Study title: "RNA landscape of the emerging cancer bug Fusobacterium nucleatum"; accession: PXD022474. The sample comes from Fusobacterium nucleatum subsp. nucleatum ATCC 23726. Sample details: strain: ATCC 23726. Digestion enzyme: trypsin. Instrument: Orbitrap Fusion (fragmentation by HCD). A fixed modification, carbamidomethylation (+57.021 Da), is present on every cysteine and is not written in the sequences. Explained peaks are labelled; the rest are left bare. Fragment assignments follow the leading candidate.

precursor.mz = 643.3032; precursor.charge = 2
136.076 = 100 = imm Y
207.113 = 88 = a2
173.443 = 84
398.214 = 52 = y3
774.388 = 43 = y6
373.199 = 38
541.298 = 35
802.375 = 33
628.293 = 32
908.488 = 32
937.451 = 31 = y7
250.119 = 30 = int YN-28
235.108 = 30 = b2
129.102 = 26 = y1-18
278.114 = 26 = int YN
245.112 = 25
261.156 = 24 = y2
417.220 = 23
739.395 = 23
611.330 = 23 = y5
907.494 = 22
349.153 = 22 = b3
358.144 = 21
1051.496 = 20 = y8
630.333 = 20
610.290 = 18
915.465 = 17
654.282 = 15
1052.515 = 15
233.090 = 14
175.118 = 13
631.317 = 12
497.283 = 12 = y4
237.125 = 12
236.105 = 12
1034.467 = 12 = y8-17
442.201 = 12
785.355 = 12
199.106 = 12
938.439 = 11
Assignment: AYNYYNVHNK, probability 99%
Precursor mass error: +2.4 ppm
Matched intensity: 49%
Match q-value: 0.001
Taxon: Fusobacterium nucleatum
Precursor neutral mass: 1284.592 Da
Peptide ends: one end was not made by the enzyme